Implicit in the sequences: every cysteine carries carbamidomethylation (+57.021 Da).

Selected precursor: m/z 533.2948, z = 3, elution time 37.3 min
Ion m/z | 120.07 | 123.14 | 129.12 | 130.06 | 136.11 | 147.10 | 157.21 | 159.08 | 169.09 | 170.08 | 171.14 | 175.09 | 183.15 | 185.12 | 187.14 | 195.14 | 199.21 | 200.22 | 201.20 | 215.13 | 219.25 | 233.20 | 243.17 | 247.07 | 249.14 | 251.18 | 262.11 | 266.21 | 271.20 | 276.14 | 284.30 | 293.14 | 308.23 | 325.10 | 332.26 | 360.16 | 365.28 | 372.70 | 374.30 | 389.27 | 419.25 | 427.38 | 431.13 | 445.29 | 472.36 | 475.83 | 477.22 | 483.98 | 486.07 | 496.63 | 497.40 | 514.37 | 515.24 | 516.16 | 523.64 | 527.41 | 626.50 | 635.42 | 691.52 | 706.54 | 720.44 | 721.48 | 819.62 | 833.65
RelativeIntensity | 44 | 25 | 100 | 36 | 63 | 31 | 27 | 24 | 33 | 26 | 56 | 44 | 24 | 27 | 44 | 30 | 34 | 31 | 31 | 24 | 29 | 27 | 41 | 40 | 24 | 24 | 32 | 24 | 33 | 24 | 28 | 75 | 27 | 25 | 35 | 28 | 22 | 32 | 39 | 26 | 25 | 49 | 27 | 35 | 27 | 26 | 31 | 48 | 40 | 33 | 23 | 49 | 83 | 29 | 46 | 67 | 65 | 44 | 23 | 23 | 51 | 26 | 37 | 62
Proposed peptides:
1) QSIEIGHIFQLGQK (prob. 0.98)
PTMs: none
Molecular formula: C72H116N20O21
Calculated monoisotopic mass: 1596.8624 Da
Precursor mass error: +0.1 ppm
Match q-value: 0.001
Precursor neutral mass: 1596.863 Da
Order not shown by the fragments: Q1-I3, E4-I5, F9-Q10, G12-Q13
Interpreted peaks:
| m/z | ion |
|---|---|
| 147.10 | y1 |
| 332.26 | y3 |
| 445.29 | y4 |
| 720.44 | y6 |
| 833.65 | y7 |
| 486.07 | y8 2+ |
| 514.37 | y9 2+ |
| 635.42 | y11 2+ |
| 129.12 | y1-H2O |
| 527.41 | p-H2O 3+ |
| 120.07 | imm. F |
| 721.48 | y6 iso1 |

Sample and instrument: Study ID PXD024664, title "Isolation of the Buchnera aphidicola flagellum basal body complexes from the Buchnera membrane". The sample comes from Buchnera aphidicola str. APS (Acyrthosiphon pisum). Experimental condition: strain: APS (symbiont of Acyrthosiphon pisum); material: Buchnera cells isolated from pea aphids; host: Acyrthosiphon pisum line LSR1, 4th instar. Digestion: trypsin. Instrument for these spectra: Orbitrap Fusion. Expect fragment mass errors of up to 0.5 m/z.